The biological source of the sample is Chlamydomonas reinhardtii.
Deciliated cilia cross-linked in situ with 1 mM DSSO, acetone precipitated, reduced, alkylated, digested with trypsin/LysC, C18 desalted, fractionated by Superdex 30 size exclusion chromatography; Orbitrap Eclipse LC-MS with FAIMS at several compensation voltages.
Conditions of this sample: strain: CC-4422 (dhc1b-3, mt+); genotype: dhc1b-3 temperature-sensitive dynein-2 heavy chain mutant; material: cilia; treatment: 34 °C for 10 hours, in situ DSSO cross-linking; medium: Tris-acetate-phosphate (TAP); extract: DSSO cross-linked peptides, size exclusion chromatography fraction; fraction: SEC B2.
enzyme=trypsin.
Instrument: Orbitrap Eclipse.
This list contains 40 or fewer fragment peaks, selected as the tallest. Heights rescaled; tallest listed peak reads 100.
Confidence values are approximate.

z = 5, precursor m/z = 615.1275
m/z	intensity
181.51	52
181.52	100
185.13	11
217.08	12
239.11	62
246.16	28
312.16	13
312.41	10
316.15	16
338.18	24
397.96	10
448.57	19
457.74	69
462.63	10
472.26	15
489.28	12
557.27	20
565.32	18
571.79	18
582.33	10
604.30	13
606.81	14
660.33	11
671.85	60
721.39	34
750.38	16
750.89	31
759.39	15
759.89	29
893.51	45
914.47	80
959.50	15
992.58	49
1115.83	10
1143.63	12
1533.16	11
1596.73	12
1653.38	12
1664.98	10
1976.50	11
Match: LAVGMPFKDIATADSIVLSEVPAAADKDAR
Confidence: 90%
Runners-up: none close
PTMs: none | Calculated mass: 3070.6009 Da | Error: +0.1 ppm | Intensity explained: 42% | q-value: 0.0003 | Observed mass: 3070.601 Da
Peak annotations:
  185.13 b2
  217.08 int. SE
  246.16 y2
  316.15 int. DSI
  457.74 y9^2
  472.26 b5
  489.28 y4
  571.79 y11^2
  604.30 y5
  671.85 y13^2
  721.39 y14^2
  750.38 b15-H2O^2
  759.39 b15^2
  914.47 y9
  959.50 b9
  1143.63 b11